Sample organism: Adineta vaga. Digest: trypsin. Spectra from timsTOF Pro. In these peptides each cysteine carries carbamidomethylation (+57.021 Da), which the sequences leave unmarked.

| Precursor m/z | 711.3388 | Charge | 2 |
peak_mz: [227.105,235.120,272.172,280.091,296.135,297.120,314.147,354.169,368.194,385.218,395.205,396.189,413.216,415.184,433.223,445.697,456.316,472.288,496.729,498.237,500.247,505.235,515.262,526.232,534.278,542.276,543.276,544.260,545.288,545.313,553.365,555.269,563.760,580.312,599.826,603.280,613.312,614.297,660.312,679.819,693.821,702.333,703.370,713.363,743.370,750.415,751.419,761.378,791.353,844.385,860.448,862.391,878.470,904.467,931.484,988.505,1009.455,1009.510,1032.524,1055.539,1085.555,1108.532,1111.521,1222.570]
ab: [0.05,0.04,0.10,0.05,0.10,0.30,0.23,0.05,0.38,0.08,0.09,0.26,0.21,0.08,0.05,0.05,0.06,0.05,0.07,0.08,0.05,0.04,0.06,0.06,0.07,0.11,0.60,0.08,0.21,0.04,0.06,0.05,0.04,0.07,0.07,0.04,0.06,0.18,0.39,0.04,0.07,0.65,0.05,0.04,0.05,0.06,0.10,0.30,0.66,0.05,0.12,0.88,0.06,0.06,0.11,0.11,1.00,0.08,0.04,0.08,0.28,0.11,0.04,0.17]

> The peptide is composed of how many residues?
Length: 12 residues.

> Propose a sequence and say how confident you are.
QANVFAMDCIPR, very high

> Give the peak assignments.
{"y2+": 272.172, "b3-H2O+": 296.135, "b3-NH3+": 297.120, "b3+": 314.147, "a4+": 385.218, "b4-H2O+": 395.205, "b4-NH3+": 396.189, "b4+": 413.216, "y8++": 505.235, "b5-H2O+": 542.276, "y4+": 545.288, "y10-NH3++": 603.280, "b6-H2O+": 613.312, "b6-NH3+": 614.297, "y5+": 660.312, "p-H2O++": 702.333, "y6+": 791.353, "y7-H2O+": 844.385, "y7+": 862.391, "y8+": 1009.455, "y9+": 1108.532, "y10+": 1222.570}

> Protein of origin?
NAD(P) transhydrogenase, mitochondrial (EDS130_LOCUS7416, A0A813WCF6, Adineta ricciae), residues 175 to 186; the same sequence is also encoded elsewhere (other genes: 1).